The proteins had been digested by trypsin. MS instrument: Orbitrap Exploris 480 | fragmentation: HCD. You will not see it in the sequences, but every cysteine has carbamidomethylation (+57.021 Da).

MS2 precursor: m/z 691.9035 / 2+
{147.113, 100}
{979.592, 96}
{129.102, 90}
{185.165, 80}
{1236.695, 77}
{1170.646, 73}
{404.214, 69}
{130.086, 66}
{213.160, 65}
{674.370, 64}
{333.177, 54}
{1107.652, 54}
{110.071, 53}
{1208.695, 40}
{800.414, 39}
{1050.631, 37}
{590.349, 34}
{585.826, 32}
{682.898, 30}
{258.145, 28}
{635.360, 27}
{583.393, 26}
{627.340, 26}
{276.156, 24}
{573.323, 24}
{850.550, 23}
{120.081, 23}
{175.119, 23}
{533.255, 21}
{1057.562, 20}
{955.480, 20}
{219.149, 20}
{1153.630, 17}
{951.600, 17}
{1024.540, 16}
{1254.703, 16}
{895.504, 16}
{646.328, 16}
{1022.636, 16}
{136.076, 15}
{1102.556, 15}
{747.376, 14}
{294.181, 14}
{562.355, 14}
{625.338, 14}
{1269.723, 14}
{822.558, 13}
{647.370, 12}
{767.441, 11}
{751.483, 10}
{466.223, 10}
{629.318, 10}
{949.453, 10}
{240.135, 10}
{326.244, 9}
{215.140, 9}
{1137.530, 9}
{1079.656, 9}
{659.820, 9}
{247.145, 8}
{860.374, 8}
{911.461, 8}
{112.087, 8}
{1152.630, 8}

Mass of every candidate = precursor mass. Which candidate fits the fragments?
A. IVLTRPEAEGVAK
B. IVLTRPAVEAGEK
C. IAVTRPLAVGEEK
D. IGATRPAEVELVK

Result: B, IVLTRPAVEAGEK. Series b and y, matched ions: 11 for A, 20 for B, 7 for C and 6 for D.

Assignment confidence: 0.99
Peak labels:
- R-17 immonium, 112.09
- y1-18, 129.10
- y1-17, 130.09
- y1, 147.11
- a2, 185.17
- b2, 213.16
- int(LT), 215.14
- y2-18, 258.15
- y2, 276.16
- b3, 326.24
- y3, 333.18
- y4, 404.21
- y5, 533.26
- b5, 583.39
- y11^2, 585.83
- y12^2, 635.36
- parent-18^2, 682.90
- b7, 751.48
- y8, 800.41
- a8, 822.56
- b8, 850.55
- a9, 951.60
- b9, 979.59
- a10, 1022.64
- b10, 1050.63
- y10, 1057.56
- a11, 1079.66
- b11, 1107.65
- y11-18, 1152.63
- y11-17, 1153.63
- y11, 1170.65
- a12, 1208.70
- b12, 1236.70
- y12, 1269.72